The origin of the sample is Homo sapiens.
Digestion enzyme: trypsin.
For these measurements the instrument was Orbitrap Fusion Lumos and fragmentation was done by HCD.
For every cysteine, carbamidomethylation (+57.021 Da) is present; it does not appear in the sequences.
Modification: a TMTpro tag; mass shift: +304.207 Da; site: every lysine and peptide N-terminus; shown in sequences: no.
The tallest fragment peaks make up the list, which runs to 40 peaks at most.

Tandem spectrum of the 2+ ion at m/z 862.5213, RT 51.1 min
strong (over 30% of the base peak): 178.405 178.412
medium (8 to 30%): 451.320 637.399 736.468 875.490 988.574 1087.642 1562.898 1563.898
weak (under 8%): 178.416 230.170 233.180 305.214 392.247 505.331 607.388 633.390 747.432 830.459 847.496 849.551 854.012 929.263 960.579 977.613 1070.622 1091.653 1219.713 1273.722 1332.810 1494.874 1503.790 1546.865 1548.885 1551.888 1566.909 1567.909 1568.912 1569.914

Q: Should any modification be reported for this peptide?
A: Nope.

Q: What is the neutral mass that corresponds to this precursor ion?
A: Neutral mass = 2 × (m/z − 1.00728) = 1723.028 Da.

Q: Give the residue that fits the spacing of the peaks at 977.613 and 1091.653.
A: The gap is 114.040, which matches asparagine (N), residue mass 114.043.

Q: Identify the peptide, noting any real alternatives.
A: {"SLQNQIVWK": "secure"}

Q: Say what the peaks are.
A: 637.399 -> y_2, 1087.642 -> b_7, 988.574 -> b_6, 875.490 -> b_5, 451.320 -> y_1, 736.468 -> y_3, 633.390 -> b_3, 392.247 -> b_1, 747.432 -> b_4, 505.331 -> b_2, 847.496 -> a_5, 960.579 -> y_5-NH3, 849.551 -> y_4, 305.214 -> whole tag, 1273.722 -> b_8, 854.012 -> prec-NH3^2, 1219.713 -> y_7, 977.613 -> y_5, 1070.622 -> b_7-NH3, 1091.653 -> y_6

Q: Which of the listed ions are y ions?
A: y1, y2, y3, y4, y5, y6 and y7.

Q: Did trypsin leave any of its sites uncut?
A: No, none.